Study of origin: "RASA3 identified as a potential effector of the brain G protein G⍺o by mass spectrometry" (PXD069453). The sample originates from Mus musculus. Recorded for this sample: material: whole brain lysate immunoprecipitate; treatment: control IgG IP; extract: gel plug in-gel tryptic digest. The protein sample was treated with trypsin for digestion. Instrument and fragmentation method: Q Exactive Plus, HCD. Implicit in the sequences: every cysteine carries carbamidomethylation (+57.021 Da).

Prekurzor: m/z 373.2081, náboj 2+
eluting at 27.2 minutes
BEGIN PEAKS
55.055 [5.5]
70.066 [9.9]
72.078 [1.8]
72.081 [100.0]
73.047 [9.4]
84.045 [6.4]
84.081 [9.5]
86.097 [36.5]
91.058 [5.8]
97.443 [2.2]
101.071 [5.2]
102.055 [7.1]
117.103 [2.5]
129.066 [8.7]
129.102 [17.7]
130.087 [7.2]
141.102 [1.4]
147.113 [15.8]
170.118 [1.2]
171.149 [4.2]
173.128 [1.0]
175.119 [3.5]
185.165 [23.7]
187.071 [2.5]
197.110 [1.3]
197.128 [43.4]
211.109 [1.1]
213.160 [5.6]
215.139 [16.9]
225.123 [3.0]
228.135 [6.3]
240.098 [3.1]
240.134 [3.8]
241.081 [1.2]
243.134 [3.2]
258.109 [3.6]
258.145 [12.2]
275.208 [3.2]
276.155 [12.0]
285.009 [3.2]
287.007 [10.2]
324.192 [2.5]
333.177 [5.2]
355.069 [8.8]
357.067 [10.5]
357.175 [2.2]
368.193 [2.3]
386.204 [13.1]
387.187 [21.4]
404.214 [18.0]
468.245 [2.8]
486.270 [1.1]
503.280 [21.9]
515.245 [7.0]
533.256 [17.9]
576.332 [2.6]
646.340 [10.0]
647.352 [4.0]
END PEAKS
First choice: VLEAGEK [99%]
Modifications: none; Matched intensity: 69%; Backbone bonds with an ion: 6 of 6; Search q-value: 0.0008; Protein: Actin-binding LIM protein 2 (Ablim2, Q8BL65); Location: 223-229; Species: Mus musculus; Observed mass: 744.402 Da; Residues the ladder does not order: none
Annotation: [(72.081, "imm. V"), (84.045, "imm. E-H2O"), (84.081, "imm. K-NH3"), (86.097, "imm. L/I"), (101.071, "internal AG-CO"), (102.055, "imm. E"), (129.066, "internal AG"), (129.102, "y1-H2O"), (130.087, "y1-NH3"), (147.113, "y1"), (185.165, "a2"), (187.071, "internal GE"), (213.160, "b2"), (215.139, "internal LE-CO"), (225.123, "internal LE-H2O"), (240.098, "internal EAG-H2O"), (243.134, "internal LE"), (258.109, "internal EAG"), (258.145, "y2-H2O"), (276.155, "y2"), (324.192, "b3-H2O"), (333.177, "y3"), (386.204, "y4-H2O"), (387.187, "y4-NH3"), (404.214, "y4"), (515.245, "y5-H2O"), (533.256, "y5"), (646.340, "y6")]